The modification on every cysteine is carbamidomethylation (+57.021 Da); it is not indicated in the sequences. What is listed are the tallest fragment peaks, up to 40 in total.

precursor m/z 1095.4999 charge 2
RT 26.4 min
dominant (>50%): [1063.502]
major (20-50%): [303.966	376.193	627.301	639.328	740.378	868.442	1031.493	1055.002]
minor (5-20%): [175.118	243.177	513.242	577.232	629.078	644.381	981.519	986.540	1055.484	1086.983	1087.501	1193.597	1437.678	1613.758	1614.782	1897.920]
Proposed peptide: KM[Oxidation]EGDLNEM[Oxidation]EIQLNHSNR
Certainty: 0.90
Could also be: n/a
PTMs: oxidation on M2 and oxidation on M9 | Monoisotopic mass: 2188.9841 Da | Share of listed intensity explained: 48% | Backbone bonds with an ion: 7 of 17 | Neutral mass: 2188.985 Da
Peak labels: y1 175.12 | y3 376.19 | b5 577.23 | y5 627.30 | y6 740.38 | y7 868.44 | y8 981.52 | parent-64(2+) 1063.50 | parent-17(2+) 1086.98 | y10-64 1193.60 | y13 1613.76

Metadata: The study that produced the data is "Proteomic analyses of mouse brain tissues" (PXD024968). Organism(s): Mus musculus. Tissue proteins run briefly into an SDS-PAGE gel, single band excised, trypsin digested; label-free shotgun LC-MS/MS on a Q Exactive HF; Mascot search against mouse SwissProt. Proteins were digested with trypsin. The instrument in this experiment was Q Exactive HF; ions were fragmented by HCD.